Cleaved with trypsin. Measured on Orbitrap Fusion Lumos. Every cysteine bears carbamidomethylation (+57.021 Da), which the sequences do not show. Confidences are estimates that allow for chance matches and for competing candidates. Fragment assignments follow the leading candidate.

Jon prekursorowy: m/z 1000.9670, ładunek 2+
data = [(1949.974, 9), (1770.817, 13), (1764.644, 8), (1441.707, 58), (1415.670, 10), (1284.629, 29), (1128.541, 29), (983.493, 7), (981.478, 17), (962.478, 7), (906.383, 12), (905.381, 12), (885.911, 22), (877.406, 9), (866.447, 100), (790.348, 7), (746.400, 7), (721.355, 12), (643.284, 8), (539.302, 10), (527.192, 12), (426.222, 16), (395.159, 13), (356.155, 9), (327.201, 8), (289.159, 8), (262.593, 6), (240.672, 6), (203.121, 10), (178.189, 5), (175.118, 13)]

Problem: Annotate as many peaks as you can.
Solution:
- y7, 866.447
- y11, 1284.629
- y9, 1128.541
- y16++, 885.911
- y8, 981.478
- y3, 426.222
- y1, 175.118
- y16, 1770.817
- a2, 203.121
- y12, 1415.670
- y4, 539.302
- PSGN internal, 356.155
- y16-NH3++, 877.406
- y2, 289.159

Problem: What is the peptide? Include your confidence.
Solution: {"MVPSGNMGVFDPTEIHNR": "confident"}

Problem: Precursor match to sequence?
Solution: The theoretical m/z is 1000.9695, which gives an error of -2.5 ppm.

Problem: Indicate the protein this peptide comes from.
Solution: Protein cornichon homolog 4 (CNIH4, Q9P003), residues 87 to 104.

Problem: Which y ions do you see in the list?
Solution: y1, y2, y3, y4, y7, y8, y9, y11, y12 and y16.

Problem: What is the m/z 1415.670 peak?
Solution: The annotation at m/z 1415.670 is y12, which stands for the last 12 residues (MGVFDPTEIHNR), charge 1+.